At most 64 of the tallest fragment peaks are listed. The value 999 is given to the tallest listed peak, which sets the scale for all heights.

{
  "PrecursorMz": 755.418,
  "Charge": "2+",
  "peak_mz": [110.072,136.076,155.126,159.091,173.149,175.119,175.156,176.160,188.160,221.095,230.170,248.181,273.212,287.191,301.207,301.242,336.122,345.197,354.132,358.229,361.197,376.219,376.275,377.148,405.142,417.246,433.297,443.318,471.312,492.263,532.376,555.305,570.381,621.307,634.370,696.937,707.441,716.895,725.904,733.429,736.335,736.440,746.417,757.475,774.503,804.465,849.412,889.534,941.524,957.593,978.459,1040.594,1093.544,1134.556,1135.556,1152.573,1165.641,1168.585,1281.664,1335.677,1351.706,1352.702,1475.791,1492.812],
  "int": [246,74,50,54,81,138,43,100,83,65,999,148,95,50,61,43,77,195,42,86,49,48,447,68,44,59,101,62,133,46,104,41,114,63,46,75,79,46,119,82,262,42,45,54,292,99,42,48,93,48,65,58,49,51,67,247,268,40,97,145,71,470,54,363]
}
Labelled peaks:
ion	m/z
y1	376.275
y2	532.376
y4	774.503
y5	889.534
y7	1165.641
b1	345.197
b2	492.263
b3	621.307
b4	736.335
b5	849.412
b6	978.459
b7	1134.556
y4-NH3	757.475
precursor-H2O++	746.417
cleaved tag	230.170
b7 13C	1135.556
Sequence: (tmt)-DFEDIERK(tmt)
Assignment confidence: confident
Lower-ranked matches: none found
Mods: a TMT 6/10/11-plex tag on the N-terminus and a TMT 6/10/11-plex tag on K8
Molecular formula: C61[13C]8H110N14[15N]2O21
Theoretical neutral mass: 1508.8241 Da
Order not fixed by the main ion series: none

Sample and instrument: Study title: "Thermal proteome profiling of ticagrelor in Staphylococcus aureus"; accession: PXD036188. The biological material was derived from Staphylococcus aureus. Sample details: tmt mix: ticagrelor doses and temperatures (2D thermal proteome profiling). Digestion protease: trypsin. For these measurements the instrument was Q Exactive.